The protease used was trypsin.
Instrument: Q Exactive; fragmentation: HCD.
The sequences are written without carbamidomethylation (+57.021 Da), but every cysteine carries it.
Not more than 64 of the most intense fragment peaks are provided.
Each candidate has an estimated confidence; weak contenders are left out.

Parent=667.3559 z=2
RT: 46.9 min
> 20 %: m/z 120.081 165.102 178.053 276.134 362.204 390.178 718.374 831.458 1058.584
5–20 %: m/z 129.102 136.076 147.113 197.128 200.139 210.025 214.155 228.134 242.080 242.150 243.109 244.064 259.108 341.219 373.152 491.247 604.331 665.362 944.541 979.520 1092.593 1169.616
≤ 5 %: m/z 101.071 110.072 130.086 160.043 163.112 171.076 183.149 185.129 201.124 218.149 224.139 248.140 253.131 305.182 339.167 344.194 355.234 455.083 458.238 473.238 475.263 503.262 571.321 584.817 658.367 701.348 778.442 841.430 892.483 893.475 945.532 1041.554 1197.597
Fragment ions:
101.071	imm(Q)
120.081	imm(F)
129.102	y1-H2O
130.086	y1-NH3
147.113	y1
200.139	y2-H2O
201.124	y2-NH3
218.149	y2
228.134	internal NI
243.109	internal QN
248.140	a2
259.108	b2-NH3
276.134	b2
305.182	y3
341.219	internal NII
344.194	y4-H2O
362.204	y4
373.152	b3-NH3
390.178	b3
473.238	y5-H2O
475.263	a4
491.247	y5
503.262	b4
584.817	y11-H2O²⁺
604.331	y6
701.348	y7-NH3
718.374	y7
831.458	y8
944.541	y9
1041.554	y10-NH3
1058.584	y10
Peptide call: FQNIINLEGSAK
Estimated probability: 99%
Chemical formula: C59H96N16O19; Explained intensity: 68%; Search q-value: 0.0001